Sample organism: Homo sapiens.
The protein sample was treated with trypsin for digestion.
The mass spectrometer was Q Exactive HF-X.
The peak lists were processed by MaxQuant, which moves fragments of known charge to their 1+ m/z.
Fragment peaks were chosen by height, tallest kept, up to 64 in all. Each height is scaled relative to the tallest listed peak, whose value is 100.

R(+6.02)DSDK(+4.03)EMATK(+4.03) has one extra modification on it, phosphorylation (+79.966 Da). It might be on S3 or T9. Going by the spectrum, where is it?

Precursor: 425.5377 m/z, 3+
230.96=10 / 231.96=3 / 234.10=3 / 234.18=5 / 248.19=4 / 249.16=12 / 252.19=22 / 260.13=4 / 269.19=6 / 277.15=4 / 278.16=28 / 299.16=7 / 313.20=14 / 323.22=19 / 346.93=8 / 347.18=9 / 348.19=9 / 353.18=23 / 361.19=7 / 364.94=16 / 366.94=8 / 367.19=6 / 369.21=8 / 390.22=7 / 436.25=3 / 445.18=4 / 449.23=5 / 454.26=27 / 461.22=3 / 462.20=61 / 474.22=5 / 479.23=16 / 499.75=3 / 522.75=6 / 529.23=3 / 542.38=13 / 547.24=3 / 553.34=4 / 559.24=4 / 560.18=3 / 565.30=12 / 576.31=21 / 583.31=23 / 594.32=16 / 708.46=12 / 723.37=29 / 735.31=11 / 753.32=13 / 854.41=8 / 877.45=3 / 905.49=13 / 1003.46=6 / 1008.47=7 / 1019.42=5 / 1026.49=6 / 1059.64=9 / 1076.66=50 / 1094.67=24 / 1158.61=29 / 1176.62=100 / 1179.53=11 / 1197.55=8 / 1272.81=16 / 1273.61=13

Modification site S3, peptide R(+6.02)DS(+79.97)DK(+4.03)EMATK(+4.03). What is seen for y2 at 252.19, y4 at 454.26 and y5 at 583.31 fits S3 and does not fit T9.

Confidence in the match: 0.99
Interpreted peaks:
mz,ion
252.19,y2
323.22,y3
454.26,y4
583.31,y5
278.16,b2
560.18,b4
234.18,y2-H2O
436.25,y4-H2O
565.30,y5-H2O
347.18,b3-H3PO4
462.20,b4-H3PO4
594.32,b5-H3PO4
723.37,b6-H3PO4
854.41,b7-H3PO4
1026.49,b9-H3PO4